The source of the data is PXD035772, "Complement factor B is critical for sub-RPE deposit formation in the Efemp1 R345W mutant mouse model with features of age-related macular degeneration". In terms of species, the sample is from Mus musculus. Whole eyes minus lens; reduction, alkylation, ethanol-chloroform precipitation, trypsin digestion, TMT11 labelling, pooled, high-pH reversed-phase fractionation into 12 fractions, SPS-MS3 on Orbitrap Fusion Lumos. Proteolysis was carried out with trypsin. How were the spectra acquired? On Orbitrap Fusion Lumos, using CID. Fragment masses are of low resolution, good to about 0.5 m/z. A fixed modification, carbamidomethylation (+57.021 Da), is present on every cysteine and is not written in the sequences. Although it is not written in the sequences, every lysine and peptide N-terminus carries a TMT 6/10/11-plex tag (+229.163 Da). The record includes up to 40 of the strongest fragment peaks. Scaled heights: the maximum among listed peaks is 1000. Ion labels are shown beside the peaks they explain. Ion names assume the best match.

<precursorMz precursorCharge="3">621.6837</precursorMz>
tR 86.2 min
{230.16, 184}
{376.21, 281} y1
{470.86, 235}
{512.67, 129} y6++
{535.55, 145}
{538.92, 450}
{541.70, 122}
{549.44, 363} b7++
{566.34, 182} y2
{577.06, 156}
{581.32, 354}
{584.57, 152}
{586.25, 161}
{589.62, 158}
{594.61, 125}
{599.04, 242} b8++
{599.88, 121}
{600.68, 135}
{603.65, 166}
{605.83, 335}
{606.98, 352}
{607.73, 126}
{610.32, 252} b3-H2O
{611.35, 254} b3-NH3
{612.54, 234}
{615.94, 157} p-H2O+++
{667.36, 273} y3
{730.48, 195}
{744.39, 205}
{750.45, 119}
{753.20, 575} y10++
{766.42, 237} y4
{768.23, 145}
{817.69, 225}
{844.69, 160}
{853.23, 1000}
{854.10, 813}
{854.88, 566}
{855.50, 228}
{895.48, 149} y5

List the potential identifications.
ELRPNEEVTW[Trp->Kynurenin]K (confidence 90%)